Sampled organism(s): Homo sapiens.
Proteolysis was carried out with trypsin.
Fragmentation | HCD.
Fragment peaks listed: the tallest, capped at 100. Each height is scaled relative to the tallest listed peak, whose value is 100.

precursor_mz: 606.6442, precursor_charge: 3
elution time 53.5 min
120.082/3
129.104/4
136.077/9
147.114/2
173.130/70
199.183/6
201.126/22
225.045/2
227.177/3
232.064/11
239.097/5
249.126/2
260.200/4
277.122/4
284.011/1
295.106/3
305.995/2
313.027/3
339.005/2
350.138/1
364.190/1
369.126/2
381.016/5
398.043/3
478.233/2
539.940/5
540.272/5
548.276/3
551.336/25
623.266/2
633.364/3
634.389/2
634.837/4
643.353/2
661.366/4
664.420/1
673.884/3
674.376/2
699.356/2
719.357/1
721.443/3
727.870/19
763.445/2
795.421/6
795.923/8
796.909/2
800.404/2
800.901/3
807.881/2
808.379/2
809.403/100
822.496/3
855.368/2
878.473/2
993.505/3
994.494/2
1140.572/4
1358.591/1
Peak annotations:
147.114,y1
260.200,y2
763.445,y6
878.473,y7
993.505,y8
1140.572,y9
634.837,y10^2
201.126,b2
364.190,b3
129.104,y1-18
173.130,a2
120.082,F immonium
136.077,Y immonium
Candidate: SIYGKKFDDENFILK isolated at M+1
P(correct): 55%
Lower-ranked matches: none close
Observed mass: 1816.911 Da (M+1 peak)